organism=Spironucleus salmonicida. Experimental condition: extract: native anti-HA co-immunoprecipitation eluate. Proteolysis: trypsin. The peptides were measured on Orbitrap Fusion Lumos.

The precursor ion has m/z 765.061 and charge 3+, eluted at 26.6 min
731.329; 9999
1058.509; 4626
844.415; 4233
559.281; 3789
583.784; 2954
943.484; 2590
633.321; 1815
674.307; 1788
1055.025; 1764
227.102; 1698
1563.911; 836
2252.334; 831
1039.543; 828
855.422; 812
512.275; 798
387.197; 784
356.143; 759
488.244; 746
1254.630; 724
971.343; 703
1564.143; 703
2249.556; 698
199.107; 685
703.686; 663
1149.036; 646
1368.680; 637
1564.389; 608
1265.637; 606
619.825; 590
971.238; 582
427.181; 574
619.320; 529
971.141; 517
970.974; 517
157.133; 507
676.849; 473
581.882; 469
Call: ALPEEASVKNPVDVIGDATPDR
ID confidence: 99%
Elemental formula: C98H161N27O36
Calculated mass: 2292.1598 Da
Bond coverage: 11 of 21
Source protein: Acetyl-CoA synthetase (SS50377_17557, K7R1J6)
Location: 342-363
Organism: Spironucleus salmonicida
Residues the ladder does not order: A1-L2, P3-K9, P11-V12, P20-R22
Identified fragments: a2 157.133; internal TP 199.107; internal PE 227.102; internal PEE 356.143; y3 387.197; internal PEEA 427.181; y4 488.244; y5 559.281; y6 674.307; y20^3 703.686; y7 731.329; y8 844.415; y9 943.484; b10 1039.543; y20^2 1055.025; y10 1058.509; y12 1254.630; y13 1368.680